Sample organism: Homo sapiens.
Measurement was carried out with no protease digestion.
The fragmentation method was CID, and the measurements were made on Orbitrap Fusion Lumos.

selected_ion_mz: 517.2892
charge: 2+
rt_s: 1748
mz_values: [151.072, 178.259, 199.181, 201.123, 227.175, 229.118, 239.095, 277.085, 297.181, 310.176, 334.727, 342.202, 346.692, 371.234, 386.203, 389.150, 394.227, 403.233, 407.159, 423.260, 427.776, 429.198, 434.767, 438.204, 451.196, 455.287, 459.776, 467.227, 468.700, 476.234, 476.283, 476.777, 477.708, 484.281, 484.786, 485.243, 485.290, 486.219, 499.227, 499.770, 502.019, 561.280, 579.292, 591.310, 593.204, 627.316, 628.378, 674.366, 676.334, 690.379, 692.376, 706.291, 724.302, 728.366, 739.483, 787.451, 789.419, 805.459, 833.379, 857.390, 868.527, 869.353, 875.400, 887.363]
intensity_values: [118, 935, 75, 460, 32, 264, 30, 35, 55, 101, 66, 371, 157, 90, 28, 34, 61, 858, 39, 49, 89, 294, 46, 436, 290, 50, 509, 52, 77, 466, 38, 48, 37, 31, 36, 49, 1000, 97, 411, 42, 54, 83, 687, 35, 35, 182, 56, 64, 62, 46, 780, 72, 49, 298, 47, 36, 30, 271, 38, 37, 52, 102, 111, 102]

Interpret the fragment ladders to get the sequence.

A neutral mass of 1032.564 Da follows from the precursor at m/z 517.2892 with charge 2+.

Take water plus a proton (19.018) as the start and read the y series from the C-terminus:
y? 451.196: +432.178 = a gap, not read here
y? 579.292: +128.096 = K
y? 692.376: +113.084 = L/I
y? 805.459: +113.083 = L/I
From the last y ion up to MH+: 228.11 = a gap that fits D + L/I, or E + V, or M + P (order open)

b ladder, starting at 1.007 for a proton, read from the N-terminus:
b2 229.118: +228.111 = a gap that fits D + L/I, or E + V, or M + P (order open)
b3 342.202: +113.084 = L/I
b4 455.287: +113.085 = L/I
b6 739.483: +284.196 = a gap that fits K + R (order open)
b7 868.527: +129.044 = E
From the last b ion up to MH+ less water: 147.03 = M(+15.99)

From b 739.483, y 451.196 and the neutral mass: 156.10 = R

These steps get as far as <gap 228.111>LLKREM(+15.99), leaving the gaps open. Leu and Ile weigh the same, so both are written L.

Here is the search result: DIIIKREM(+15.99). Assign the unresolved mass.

228.111 Da is DI, whose residues add up to 228.111.
The whole peptide comes to 1032.564 Da, against 1032.564 measured.

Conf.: 99%
Annotated peaks: int(II-CO) (199.181); a2 (201.123); int(II) (227.175); b2 (229.118); y2-H2O (277.085); b3 (342.202); y5(2+) (346.692); y6-CH4SO(2+) (371.234); y6-H2O(2+) (394.227); y6(2+) (403.233); y7-CH4SO(2+) (427.776); b7(2+) (434.767); y3 (451.196); b4 (455.287); y7(2+) (459.776); p-CH4SO(2+) (485.290); y4-H2O (561.280); y4 (579.292); y5-CH4SO (628.378); y5-H2O (674.366); y5 (692.376); b6 (739.483); y6-H2O (787.451); y6 (805.459); b7 (868.527)